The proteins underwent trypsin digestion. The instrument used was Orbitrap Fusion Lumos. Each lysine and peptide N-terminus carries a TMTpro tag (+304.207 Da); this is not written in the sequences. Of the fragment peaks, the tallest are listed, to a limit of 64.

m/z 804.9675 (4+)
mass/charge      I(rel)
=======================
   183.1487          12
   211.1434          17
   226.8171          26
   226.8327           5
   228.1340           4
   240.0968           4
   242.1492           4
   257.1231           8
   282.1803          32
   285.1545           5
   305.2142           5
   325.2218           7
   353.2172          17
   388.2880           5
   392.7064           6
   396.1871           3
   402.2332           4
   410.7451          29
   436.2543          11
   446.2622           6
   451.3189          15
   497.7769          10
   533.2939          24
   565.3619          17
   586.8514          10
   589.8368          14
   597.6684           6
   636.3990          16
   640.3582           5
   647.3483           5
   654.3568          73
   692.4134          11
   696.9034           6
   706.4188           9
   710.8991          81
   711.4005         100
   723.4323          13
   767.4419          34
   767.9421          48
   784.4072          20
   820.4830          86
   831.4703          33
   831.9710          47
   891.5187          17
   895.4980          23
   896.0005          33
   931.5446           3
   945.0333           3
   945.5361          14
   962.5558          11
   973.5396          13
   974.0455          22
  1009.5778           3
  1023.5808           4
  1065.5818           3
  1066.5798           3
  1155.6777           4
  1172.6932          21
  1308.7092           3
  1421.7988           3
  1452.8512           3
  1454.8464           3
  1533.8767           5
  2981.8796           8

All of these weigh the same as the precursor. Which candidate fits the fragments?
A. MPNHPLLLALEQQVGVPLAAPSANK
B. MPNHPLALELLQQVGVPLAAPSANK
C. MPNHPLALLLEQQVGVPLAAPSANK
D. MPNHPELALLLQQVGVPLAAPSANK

B = MPNHPLALELLQQVGVPLAAPSANK. Tally of matched b and y ions: 22 for A, 27 for B, 25 for C and 23 for D.

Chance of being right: 0.99
Ion assignments: 711.40: b10++ M+1 | 820.48: y5+ | 710.90: b10++ | 654.36: b9++ | 767.94: b11++ M+1 | 831.97: b12++ M+1 | 767.44: b11++ | 896.00: b13++ M+1 | 831.47: b12++ | 282.18: PLA internal | 410.75: y5++ | 533.29: b7++ | 895.50: b13++ | 974.05: b15++ M+1 | 1172.69: y9+ | 784.41: b4+ | 565.36: y2+ | 211.14: PL internal | 353.22: y4-H2O++ | 891.52: y6+ | 636.40: y3+ | 451.32: y1+ | 589.84: b8++ | 945.54: y7-NH3+ | 973.54: b15++ | 723.43: y4+ | 183.15: PL-CO internal | 436.25: b1+ | 962.56: y7+ | 586.85: y9++ | 497.78: b6++ | 257.12: QQ internal | 446.26: y6++ | 392.71: b4++ | 285.15: QVG internal | 305.21: tag ion | 647.35: b3+ | 1533.88: b11+ | 402.23: y5-NH3++ | 228.13: QV internal | 242.15: LQ internal | 945.03: b14++ | 1066.58: b7+ M+1 | 1065.58: b7+